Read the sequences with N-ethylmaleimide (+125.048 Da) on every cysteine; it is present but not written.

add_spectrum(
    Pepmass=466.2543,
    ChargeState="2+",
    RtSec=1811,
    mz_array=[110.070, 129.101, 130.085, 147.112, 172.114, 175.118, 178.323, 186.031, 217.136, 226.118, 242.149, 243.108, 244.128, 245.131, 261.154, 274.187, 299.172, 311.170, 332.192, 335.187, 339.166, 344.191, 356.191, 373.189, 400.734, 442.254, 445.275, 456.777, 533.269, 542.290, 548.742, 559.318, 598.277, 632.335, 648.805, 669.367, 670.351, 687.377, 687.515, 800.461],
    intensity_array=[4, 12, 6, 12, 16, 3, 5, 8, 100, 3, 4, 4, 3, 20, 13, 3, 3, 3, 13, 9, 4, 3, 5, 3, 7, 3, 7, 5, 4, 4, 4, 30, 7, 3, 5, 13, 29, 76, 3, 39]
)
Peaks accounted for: y1 at 147.112, y2 at 261.154, y3 at 332.192, y4 at 445.275, y5 at 559.318, y6 at 687.377, y6 2+ at 344.191, y7 at 800.461, y7 2+ at 400.734, b2 at 245.131, b3 at 373.189, y1-H2O at 129.101, y1-NH3 at 130.085, y2-NH3 at 244.128, y5-NH3 at 542.290, y6-NH3 at 670.351, a2 at 217.136, int. LQ at 242.149, int. QN at 243.108, int. NLA at 299.172, int. LQN at 356.191
Possible identities:
* MLQNLANK [0.99]
PTMs: none; Formula: C39H70N12O12S; Precursor mass error: -1.8 ppm; Bond coverage: 7 of 7; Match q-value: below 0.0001; Neutral mass: 930.494 Da

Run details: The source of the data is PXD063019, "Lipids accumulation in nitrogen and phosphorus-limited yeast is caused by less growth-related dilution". The study's record names Yarrowia lipolytica and Rhodotorula toruloides. The sample: strain: IFO0880; material: cells; method: label-free data-dependent acquisition, Orbitrap Fusion Lumos. The peptides come from proteins digested with trypsin. The method of fragmentation was HCD.